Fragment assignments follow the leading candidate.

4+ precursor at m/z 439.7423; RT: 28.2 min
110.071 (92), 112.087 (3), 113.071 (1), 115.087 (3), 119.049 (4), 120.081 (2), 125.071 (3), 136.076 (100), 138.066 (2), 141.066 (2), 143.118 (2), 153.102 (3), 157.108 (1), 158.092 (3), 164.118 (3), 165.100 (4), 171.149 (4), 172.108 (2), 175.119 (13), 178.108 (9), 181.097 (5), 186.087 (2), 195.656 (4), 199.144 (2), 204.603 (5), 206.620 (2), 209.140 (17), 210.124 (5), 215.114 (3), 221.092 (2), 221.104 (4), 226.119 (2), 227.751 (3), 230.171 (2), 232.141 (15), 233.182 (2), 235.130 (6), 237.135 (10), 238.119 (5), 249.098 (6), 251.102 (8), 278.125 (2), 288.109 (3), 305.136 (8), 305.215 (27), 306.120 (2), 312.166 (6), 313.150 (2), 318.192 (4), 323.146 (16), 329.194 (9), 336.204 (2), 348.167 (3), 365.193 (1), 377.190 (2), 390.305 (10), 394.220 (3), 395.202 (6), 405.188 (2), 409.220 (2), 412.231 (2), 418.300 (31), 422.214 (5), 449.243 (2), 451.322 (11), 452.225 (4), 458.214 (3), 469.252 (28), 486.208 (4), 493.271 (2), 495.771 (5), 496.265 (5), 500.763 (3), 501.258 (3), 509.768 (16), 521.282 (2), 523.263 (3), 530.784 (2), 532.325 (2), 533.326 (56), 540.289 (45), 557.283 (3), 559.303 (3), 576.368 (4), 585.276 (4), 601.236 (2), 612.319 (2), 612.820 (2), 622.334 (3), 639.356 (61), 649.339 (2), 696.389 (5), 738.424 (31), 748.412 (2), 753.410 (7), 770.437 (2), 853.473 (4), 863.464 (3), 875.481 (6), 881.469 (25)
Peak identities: 110.071 immonium H, 112.087 immonium R-NH3, 113.071 int GT[-18.0106]-CO, 136.076 immonium Y, 141.066 int GT[-18.0106], 153.102 int T[-18.0106]P-CO, 157.108 y1-H2O, 158.092 y1-NH3, 165.100 y3^2, 171.149 int VV-CO, 175.119 y1, 181.097 int T[-18.0106]P, 186.087 int GQ, 199.144 int VV, 206.620 y4^2, 209.140 int HV-CO, 215.114 y2-NH3, 221.092 int YG, 232.141 y2, 235.130 y5^2, 237.135 int HV, 238.119 int GT[-18.0106]P, 305.215 whole tag, 312.166 y3-NH3, 323.146 int GQH, 329.194 y3, 336.204 int HVV, 365.193 int QHV, 390.305 a1, 394.220 y4-H2O, 395.202 y4-NH3, 412.231 y4, 418.300 b1, 422.214 int GQHV, 452.225 y5-NH3, 469.252 y5, 486.208 int YGQH, 493.271 y10-H2O^2, 500.763 b6-H2O^2, 501.258 b6-NH3^2, 509.768 b6^2, 523.263 y6-NH3, 530.784 y11^2, 533.326 b2, 540.289 y6, 559.303 b7^2, 612.319 y12^2, 612.820 y12^2 iso1, 622.334 y7-NH3, 639.356 y7, 696.389 b3, 738.424 y8, 753.410 b4, 853.473 a5, 863.464 b5-H2O, 875.481 y9, 881.469 b5
Putative peptide: [+304.2071]-LDYGQHVVAGT[-18.0106]PGR (prob. 90%)
Modified residues: a TMTpro tag on the N-terminus and dehydration on T11
Molecular formula: C72[13C]7H123N21[15N]2O22
Calculated monoisotopic mass: 1754.9389 Da
Precursor mass error: +0.7 ppm
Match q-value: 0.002
Residues whose order the peaks leave open: none

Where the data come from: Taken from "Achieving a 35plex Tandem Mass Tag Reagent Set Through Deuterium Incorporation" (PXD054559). Origin (species): Homo sapiens. The sample: material: cells. Proteins were digested with trypsin. The peptide ions were fragmented by HCD.